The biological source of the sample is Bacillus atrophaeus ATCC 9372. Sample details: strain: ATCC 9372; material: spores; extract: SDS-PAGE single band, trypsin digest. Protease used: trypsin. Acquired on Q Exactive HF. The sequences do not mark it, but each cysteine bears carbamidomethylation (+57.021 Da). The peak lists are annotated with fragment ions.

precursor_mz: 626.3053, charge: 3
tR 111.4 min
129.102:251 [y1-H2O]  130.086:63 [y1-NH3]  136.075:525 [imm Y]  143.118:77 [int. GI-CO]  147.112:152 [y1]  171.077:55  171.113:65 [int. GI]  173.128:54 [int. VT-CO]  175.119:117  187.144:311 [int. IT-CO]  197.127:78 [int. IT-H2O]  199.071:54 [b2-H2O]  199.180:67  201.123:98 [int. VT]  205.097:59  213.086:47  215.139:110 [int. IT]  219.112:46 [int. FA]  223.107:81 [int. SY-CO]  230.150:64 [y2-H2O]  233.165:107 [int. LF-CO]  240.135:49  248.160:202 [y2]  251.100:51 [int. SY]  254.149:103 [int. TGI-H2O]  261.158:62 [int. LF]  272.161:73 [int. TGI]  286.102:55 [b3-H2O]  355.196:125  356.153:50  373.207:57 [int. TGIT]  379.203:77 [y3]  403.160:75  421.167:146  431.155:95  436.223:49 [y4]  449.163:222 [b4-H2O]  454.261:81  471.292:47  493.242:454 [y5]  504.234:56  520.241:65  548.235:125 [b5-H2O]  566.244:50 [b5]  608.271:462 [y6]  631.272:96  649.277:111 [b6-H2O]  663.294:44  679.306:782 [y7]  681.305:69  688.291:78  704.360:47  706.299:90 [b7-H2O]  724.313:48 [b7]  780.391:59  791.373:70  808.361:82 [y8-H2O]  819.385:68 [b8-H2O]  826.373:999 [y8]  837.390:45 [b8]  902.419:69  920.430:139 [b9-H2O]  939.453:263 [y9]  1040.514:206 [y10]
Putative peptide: ESSYVTGITLFADGGMTK (0.99)
Formula: C82H129N19O29S
Calculated monoisotopic mass: 1875.8924 Da
Error: +0.9 ppm
Explained intensity: 81%
Bond coverage: 12 of 17
Protein: Glucose-1-dehydrogenase (BATR1942_20675, A0ABM5M4J9)
Location: 235-252
Neutral mass: 1875.894 Da
Residues the ladder does not order: E1-V5, T6-G7